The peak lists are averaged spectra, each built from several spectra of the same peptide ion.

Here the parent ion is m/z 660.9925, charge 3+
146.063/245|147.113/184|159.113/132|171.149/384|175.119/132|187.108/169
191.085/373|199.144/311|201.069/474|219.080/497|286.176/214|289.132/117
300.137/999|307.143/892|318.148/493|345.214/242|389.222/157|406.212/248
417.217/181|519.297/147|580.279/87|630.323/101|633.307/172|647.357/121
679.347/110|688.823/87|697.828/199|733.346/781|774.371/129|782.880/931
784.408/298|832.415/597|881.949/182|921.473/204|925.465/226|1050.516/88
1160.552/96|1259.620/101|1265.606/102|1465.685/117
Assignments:
ion	m/z
y1	147.113
SV-CO internal	159.113
VV-CO internal	171.149
SV internal	187.108
a2	191.085
VV internal	199.144
b2-H2O	201.069
b2	219.080
SVV internal	286.176
y2-H2O	289.132
b3-H2O	300.137
y2	307.143
b3	318.148
a4	389.222
y3	406.212
b4	417.217
y4	519.297
y5-NH3	630.323
y10 2+	633.307
y5	647.357
y11-H2O 2+	688.823
y11 2+	697.828
y12 2+	733.346
y13-NH3 2+	774.371
y13 2+	782.880
y6	784.408
y14 2+	832.415
y15 2+	881.949
y7	921.473
y16 2+	925.465
y8	1050.516
y10	1265.606
y12	1465.685
Candidate sequences:
1) MSVVVAENTEHHQLVC[Carbamidomethyl]K | 99%
Calculated monoisotopic mass: 1979.9557 Da | Cleavages seen: 15 of 16 | From protein: Magnesium-transporting ATPase, P-type 1 (mgtA, P0ABB8) | Species: Escherichia coli

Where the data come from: Sample source (organism): Escherichia coli. Peptide fragmentation: HCD.